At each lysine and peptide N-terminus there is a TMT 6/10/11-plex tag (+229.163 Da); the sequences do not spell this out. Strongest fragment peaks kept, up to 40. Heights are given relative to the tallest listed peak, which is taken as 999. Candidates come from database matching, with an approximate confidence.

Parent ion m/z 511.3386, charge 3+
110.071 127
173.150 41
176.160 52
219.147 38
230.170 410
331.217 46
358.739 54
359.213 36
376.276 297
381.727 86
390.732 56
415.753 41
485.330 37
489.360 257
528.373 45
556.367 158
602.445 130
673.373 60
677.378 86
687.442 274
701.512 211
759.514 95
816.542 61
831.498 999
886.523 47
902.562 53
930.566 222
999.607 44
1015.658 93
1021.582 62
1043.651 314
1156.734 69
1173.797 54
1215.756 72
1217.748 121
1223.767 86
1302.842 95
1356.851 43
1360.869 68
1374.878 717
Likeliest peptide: EKDVLIK (secure, 99%)
PTMs: only the fixed ones; Theoretical neutral mass: 1530.9954 Da; Mass error: -0.9 ppm; Explained intensity: 56%; Cleavages seen: 6 of 6; Protein: Leucine-rich PPR motif-containing protein, mitochondrial (LRPPRC, A0A8C0NJH3); Position in protein: 789-795; Residues the ladder does not order: none
Labelled peaks: y1 376.276; y2 489.360; y3 602.445; y4 701.512; y5 816.542; y6 1173.797; b1 359.213; b2++ 358.739; b3 831.498; b4 930.566; b5 1043.651; b6 1156.734; a1 331.217; a5 1015.658; cleaved tag 230.170

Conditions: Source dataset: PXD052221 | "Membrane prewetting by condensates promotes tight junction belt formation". Species sampled: Canis lupus familiaris. The sample: strain: MDCK-II. Proteins were proteolysed with trypsin. For these measurements the instrument was Orbitrap Fusion Lumos.